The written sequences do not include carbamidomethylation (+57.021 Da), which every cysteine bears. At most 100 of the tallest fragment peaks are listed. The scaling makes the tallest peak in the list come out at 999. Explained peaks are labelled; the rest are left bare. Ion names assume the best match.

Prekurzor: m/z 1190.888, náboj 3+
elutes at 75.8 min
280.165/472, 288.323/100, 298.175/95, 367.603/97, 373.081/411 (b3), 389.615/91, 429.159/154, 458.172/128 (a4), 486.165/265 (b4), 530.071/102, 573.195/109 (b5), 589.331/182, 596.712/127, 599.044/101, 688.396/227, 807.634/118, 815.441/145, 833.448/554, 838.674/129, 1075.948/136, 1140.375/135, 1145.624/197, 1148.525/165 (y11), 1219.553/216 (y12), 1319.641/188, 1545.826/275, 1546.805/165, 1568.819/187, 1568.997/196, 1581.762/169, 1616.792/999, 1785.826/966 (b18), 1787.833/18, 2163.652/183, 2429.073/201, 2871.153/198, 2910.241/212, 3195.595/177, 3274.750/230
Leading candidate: CDN(-17.03)LSADGASVIGLQMGLPQNQVASQAGMSFGAHR
Assignment confidence: possible, 40%
Precursor neutral mass: 3569.642 Da

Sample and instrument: The biological material was derived from Schistosoma mansoni. The sample: material: esophageal fragment; time: adult, 45 days after mouse infection. The protease used was trypsin.